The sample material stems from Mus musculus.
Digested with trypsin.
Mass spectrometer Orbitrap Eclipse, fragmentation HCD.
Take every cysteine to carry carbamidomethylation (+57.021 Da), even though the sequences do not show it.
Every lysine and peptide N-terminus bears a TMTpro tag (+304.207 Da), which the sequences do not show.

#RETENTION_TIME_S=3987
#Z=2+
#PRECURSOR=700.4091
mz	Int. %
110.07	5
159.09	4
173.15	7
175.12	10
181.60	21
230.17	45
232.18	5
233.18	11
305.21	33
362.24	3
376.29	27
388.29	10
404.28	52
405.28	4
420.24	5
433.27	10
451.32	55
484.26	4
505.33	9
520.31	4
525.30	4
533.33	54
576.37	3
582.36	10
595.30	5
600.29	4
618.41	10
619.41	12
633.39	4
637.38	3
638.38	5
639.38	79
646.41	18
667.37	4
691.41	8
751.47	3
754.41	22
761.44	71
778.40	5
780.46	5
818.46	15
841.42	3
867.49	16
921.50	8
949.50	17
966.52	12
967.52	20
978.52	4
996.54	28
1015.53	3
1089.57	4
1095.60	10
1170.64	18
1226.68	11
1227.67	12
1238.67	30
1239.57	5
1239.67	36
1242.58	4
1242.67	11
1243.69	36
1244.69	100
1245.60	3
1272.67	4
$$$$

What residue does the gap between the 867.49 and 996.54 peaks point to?
Measured gap 129.05 versus residue mass 129.04: a match to glutamate (E).

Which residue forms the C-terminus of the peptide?
Lysine [K].

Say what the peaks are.
451.32 -> y1, 582.36 -> y2, 639.38 -> y3, 754.41 -> y4, 867.49 -> y5, 996.54 -> y6, 404.28 -> b1, 533.33 -> b2, 646.41 -> b3, 761.44 -> b4, 818.46 -> b5, 949.50 -> b6, 978.52 -> y6-H2O, 376.29 -> a1, 505.33 -> a2, 618.41 -> a3, 921.50 -> a6, 691.41 -> parent-H2O^2, 305.21 -> cleaved tag

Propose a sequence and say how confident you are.
VEIDGMK
How sure: 99%

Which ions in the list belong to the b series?
b1, b2, b3, b4, b5 and b6.

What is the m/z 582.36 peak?
The ion y2 gives the peak at m/z 582.36; it corresponds to the last 2 residues (MK), charge 1+.

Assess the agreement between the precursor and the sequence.
Theoretical m/z = 700.4092, thus error = -0.1 ppm.